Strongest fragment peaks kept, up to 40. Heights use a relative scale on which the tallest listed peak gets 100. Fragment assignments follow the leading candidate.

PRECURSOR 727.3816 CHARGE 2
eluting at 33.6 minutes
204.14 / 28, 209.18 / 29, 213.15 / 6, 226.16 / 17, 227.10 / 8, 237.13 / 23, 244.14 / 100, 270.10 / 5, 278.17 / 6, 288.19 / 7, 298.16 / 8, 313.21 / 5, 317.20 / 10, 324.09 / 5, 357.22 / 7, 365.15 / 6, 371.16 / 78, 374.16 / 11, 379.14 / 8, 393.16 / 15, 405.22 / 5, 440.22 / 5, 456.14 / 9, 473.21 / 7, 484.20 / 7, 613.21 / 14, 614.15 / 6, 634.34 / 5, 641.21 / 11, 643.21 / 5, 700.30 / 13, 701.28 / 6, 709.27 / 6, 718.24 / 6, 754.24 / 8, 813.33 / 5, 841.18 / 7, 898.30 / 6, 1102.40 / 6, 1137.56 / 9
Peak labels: y2 204.14, b3-H2O 270.10, b3 288.19, y3 317.20, b4-H2O 371.16, y7 or a6 613.21, y13^2+ 634.34, b6 641.21, y8 700.30, y8 iso1 701.28, p-H2O^2+ 718.24, b7 754.24, b8 841.18, b12 1137.56
Likeliest peptide: SVTTDHISPAGAIGK (90%)
Modifications: none; Formula: C62H104N18O22; Bonds covered: 7 of 14; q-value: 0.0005; Protein match: Aconitate hydratase A (citB, P09339); Protein's organism: Bacillus subtilis; Measured neutral mass: 1452.749 Da; Peptide ends: one end was not made by the enzyme

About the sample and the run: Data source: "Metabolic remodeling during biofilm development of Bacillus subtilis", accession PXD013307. The sample was sourced from Bacillus subtilis subsp. subtilis NCIB 3610 = ATCC 6051 = DSM 10. Experimental condition: strain: NCIB 3610; material: pellicle biofilm cells; time: 32 h. Protease: trypsin. The experiment used HCD for fragmentation. The fragment scans are low resolution (about ±0.5 m/z).